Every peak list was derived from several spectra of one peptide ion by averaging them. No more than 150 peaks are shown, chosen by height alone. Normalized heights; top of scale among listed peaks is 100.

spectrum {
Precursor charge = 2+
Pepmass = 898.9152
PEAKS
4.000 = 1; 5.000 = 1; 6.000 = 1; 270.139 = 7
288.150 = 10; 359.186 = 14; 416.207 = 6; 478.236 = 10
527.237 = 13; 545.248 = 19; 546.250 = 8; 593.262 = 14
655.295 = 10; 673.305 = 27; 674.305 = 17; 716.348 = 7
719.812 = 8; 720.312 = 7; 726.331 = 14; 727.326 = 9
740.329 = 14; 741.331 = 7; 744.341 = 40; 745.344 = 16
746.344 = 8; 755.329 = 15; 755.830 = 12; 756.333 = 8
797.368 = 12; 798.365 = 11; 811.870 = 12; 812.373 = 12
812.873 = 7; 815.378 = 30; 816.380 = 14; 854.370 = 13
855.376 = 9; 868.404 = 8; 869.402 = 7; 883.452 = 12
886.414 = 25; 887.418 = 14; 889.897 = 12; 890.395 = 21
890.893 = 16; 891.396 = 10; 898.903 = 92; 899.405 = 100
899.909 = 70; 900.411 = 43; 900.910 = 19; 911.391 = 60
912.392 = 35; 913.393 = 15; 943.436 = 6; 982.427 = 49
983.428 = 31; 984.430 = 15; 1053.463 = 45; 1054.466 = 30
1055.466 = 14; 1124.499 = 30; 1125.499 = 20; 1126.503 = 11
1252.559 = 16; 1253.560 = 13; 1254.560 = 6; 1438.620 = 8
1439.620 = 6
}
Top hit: SSLAGEQAAAGNFDTAMR (secure)
Modified residues: none
Molecular formula: C73H117N23O28S
Monoisotopic mass: 1795.8159 Da
Bonds covered: 13 of 17
Order not shown by the fragments: T15-R18
Peak annotations: y4 (478.236), y5 (593.262), y6 (740.329), y7 (854.370), y8 (911.391), y9 (982.427), y10 (1053.463), y10 2+ (527.237), y11 (1124.499), y12 (1252.559), y14 (1438.620), y14 2+ (719.812), y15 2+ (755.329), y16 2+ (811.870), b3 (288.150), b4 (359.186), b5 (416.207), b6 (545.248), b7 (673.305), b8 (744.341), b9 (815.378), b10 (886.414), b11 (943.436), b3-H2O (270.139), b7-H2O (655.295), b8-H2O (726.331), b9-H2O (797.368), b10-H2O (868.404), a8 (716.348), prec-H2O 2+ (889.897), prec-NH3 2+ (890.395), prec 2+ (898.903), b6 13C (546.250), b7 13C (674.305), y14 2+ 13C (720.312), b8-H2O 13C (727.326), y6 13C (741.331), b8 13C (745.344), b8 13C2 (746.344), y15 2+ 13C (755.830), y15 2+ 13C2 (756.333), b9-H2O 13C (798.365), y16 2+ 13C (812.373), y16 2+ 13C2 (812.873), b9 13C (816.380), y7 13C (855.376), b10-H2O 13C (869.402), b10 13C (887.418), prec-NH3 2+ 13C (890.893), prec-NH3 2+ 13C2 (891.396), prec 2+ 13C (899.405), prec 2+ 13C2 (899.909), prec 2+ 13C3 (900.411), y8 13C (912.392), y8 13C2 (913.393), y9 13C (983.428), y9 13C2 (984.430), y10 13C (1054.466), y10 13C2 (1055.466), y11 13C (1125.499), y11 13C2 (1126.503), y12 13C (1253.560), y12 13C2 (1254.560), y14 13C (1439.620)

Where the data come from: The sample comes from Zea mays. The fragmentation method was CID.